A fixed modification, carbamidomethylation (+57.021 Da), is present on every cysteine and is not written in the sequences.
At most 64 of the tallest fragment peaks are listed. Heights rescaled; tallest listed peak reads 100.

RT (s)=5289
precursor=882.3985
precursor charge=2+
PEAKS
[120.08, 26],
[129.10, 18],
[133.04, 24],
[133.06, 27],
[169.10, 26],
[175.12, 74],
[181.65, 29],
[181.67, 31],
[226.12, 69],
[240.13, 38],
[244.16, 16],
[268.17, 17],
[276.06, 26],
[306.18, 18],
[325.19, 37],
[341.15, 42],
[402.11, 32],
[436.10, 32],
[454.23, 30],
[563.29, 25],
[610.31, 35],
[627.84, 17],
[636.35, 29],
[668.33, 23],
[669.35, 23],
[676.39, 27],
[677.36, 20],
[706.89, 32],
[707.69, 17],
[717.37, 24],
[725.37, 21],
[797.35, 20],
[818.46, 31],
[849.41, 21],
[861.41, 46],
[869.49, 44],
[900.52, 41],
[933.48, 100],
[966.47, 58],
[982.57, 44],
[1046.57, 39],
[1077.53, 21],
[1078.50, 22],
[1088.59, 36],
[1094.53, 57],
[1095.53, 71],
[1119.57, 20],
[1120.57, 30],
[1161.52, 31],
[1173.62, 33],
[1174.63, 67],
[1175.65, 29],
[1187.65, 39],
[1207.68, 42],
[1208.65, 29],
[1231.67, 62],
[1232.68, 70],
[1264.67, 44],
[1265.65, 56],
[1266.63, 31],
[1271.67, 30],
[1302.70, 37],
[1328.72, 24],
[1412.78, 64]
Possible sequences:
  CDCGPQLDAALAM(ox)VAR (confidence 0.99)
Mass error: +1.4 ppm; Matched intensity: 29%; Cleavages seen: 10 of 15; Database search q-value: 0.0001; Organism: Mycobacterium tuberculosis; Neutral mass: 1762.782 Da; Order not shown by the fragments: C1-D2, A12-A15
Annotated peaks: a1 = 133.04 | y1 = 175.12 | b2 = 276.06 | b3 = 436.10 | y5 = 563.29 | y12-NH3²⁺ = 627.84 | y12²⁺ = 636.35 | y6 = 676.39 | y8 = 818.46 | y9-CH4SO = 869.49 | y9 = 933.48 | y10-CH4SO = 982.57 | y10 = 1046.57 | y11 = 1174.63 | y12-CH4SO = 1207.68 | y12 = 1271.67 | y13 = 1328.72

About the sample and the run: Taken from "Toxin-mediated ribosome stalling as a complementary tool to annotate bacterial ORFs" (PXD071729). The specimen is from Mycobacterium tuberculosis H37Rv. Proteolysis was carried out with trypsin. Instrument: Orbitrap Eclipse.